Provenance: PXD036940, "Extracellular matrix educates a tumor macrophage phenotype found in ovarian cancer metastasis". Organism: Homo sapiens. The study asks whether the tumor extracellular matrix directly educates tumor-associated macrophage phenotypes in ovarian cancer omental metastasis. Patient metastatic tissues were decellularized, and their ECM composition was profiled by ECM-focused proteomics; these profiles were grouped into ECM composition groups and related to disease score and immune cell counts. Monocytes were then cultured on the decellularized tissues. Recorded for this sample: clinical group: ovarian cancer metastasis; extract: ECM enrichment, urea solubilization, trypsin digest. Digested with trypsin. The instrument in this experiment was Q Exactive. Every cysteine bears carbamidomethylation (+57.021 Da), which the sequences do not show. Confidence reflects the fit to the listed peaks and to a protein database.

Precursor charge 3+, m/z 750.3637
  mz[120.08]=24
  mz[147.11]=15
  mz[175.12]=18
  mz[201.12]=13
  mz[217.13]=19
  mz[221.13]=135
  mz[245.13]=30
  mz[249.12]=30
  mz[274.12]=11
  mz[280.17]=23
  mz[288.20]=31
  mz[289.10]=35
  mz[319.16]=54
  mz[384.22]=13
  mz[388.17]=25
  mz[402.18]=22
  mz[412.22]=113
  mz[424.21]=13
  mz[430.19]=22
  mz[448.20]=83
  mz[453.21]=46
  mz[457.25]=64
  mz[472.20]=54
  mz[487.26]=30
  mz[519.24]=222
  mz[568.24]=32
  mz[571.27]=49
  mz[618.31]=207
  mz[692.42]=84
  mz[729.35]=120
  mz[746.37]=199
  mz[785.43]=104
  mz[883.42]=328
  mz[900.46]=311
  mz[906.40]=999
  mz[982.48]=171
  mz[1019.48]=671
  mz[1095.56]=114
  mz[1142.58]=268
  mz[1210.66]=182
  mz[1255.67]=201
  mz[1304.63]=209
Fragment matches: 147.11: y1 +K, 319.16: y3 +GD, 448.20: y4 +E, 519.24: y5 +A, 618.31: y6 +V, 746.37: y7 +Q, 906.40: y8 +C, 1019.48: y9 +I, 1304.63: y12 +GEV, 249.12: b2 +TF, 430.19: y4-H2O, 729.35: y7-NH3, 221.13: a2, 201.12: TV internal, 217.13: FP-CO internal, 245.13: FP internal, 274.12: IC internal, 289.10: CQ internal, 388.17: CQV internal, 412.22: PTVN internal, 472.20: PSTGE internal, 571.27: PSTGEV internal, 120.08: imm. F
Rank 1: TFPTVNPSTGEVICQVAEGDK
Probability correct: 0.99
Competing matches: none in contention
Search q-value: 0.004
From protein: Aldehyde dehydrogenase, mitochondrial (ALDH2, P05091)
Protein's organism: Homo sapiens
Precursor neutral mass: 2248.069 Da
Order taken from the database: T1-F2, P3-T9, G10-V12, G19-D20